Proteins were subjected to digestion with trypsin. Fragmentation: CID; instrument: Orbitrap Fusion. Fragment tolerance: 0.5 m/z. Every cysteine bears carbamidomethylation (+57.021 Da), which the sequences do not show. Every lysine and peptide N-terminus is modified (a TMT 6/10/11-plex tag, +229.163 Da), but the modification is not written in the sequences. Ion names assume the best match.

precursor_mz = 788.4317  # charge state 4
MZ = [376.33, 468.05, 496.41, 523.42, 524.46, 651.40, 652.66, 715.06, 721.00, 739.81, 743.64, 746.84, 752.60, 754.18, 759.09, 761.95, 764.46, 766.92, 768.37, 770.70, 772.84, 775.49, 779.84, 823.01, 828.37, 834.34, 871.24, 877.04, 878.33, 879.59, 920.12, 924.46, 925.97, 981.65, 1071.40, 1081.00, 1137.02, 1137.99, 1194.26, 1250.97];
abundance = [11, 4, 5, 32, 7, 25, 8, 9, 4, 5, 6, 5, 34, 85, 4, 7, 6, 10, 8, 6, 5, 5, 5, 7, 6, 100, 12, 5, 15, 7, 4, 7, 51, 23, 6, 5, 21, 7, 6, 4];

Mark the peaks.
[(376.33, "y1 +K"), (523.42, "y2 +F"), (651.40, "y3 +Q"), (764.46, "y4 +L"), (878.33, "y5 +N"), (823.01, "y12++"), (754.18, "b11++"), (924.46, "b14++ +PDE"), (981.65, "b15++ +N"), (1137.02, "b18++ +PTI"), (1194.26, "b19++ +N"), (1250.97, "b20++ +L"), (524.46, "y2 isotope")]

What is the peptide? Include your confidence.
  GTM(ox)SLQAGASKPDENPTINLQFK (99%)

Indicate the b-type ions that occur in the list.
b11, b14, b15, b18, b19 and b20.